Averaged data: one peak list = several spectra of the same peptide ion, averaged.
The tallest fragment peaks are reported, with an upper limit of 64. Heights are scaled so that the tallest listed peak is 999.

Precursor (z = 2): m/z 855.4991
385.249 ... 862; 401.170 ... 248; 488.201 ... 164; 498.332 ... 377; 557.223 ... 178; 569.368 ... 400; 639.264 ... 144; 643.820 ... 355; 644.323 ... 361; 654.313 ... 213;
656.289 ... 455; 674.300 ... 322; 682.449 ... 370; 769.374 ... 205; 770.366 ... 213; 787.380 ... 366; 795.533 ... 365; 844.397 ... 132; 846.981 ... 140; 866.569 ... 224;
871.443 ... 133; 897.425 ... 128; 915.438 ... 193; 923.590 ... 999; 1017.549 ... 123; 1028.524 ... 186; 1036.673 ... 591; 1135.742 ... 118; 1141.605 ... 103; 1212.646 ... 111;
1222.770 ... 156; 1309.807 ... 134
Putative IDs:
  SGQQSSVLGALLAIPLR	firm
PTMs: none; Theoretical neutral mass: 1708.9836 Da; Matched intensity: 83%; Bond coverage: 11 of 16
Fragment matches: y(3) (385.249); y(4) (498.332); y(5) (569.368); y(6) (682.449); y(7) (795.533); y(8) (866.569); y(9) (923.590); y(10) (1036.673); y(11) (1135.742); y(12) (1222.770); y(13) (1309.807); b(4) (401.170); b(5) (488.201); b(7) (674.300); b(8) (787.380); b(9) (844.397); b(10) (915.438); b(11) (1028.524); b(12) (1141.605); b(13) (1212.646); b(6)-H2O (557.223); b(7)-H2O (656.289); b(8)-H2O (769.374); b(10)-H2O (897.425); precursor-NH3^2 (846.981)

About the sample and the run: The sample originates from Zea mays. These are CID spectra.